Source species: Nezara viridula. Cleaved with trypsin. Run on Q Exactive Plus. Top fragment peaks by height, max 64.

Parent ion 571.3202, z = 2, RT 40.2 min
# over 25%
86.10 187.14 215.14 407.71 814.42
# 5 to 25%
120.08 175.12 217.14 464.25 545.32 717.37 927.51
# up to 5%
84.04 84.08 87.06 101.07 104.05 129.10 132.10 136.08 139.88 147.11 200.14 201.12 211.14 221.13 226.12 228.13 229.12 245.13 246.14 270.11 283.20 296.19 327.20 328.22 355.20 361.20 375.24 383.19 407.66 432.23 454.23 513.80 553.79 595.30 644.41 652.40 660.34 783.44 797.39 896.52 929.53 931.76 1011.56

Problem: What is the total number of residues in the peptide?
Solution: The peptide has 10 residues.

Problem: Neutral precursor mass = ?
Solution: It is 1140.626 Da, since (m/z − 1.00728) × 2 gives that value.

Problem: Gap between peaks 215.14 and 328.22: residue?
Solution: Observed 113.08, residue mass 113.08, matched to leucine or isoleucine (L/I).

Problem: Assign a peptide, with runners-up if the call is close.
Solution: TIIPGDIAWR
ID confidence: almost certain, 99%

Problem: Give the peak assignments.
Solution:
175.12	y1
361.20	y2
432.23	y3
545.32	y4
660.34	y5
717.37	y6
814.42	y7
407.71	y7(2+)
927.51	y8
464.25	y8(2+)
215.14	b2
328.22	b3
797.39	y7-NH3
187.14	a2
201.12	internal DI-CO
211.14	internal IP
229.12	internal DI
270.11	internal PGD
383.19	internal IPGD
454.23	internal PGDIA
86.10	imm(L/I)

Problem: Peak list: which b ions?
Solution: b2 and b3.

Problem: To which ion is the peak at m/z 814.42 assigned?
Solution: m/z 814.42 is identified as y7, representing the last 7 residues (PGDIAWR), charge 1+.

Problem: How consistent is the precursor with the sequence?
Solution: Compared with the calculated m/z (571.3218), the error amounts to -2.9 ppm.